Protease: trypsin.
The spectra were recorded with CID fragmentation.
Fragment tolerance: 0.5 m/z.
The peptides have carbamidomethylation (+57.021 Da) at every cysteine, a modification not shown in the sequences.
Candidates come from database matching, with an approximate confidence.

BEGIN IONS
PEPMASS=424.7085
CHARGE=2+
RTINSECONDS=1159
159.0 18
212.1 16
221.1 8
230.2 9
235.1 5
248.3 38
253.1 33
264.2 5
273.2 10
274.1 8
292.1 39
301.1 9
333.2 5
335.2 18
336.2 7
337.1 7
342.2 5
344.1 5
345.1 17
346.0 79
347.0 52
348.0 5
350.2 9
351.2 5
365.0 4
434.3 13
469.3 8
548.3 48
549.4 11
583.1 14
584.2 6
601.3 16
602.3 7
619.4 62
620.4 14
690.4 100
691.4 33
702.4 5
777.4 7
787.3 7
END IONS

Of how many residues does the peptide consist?
9 residues in total.

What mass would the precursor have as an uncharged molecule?
Applying (m/z − 1.00728) × 2 yields 847.402 Da.

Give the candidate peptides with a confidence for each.
ASAANADTK (confidence 99%)

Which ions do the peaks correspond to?
248.3 (y2) | 434.3 (y4) | 548.3 (y5) | 619.4 (y6) | 690.4 (y7) | 346.0 (y7 2+) | 777.4 (y8) | 159.0 (b2) | 230.2 (b3) | 301.1 (b4) | 601.3 (b7) | 702.4 (b8) | 345.1 (y3-H2O) | 212.1 (b3-H2O) | 469.3 (b6-NH3) | 583.1 (b7-H2O) | 273.2 (a4) | 549.4 (y5 13C) | 620.4 (y6 13C) | 691.4 (y7 13C)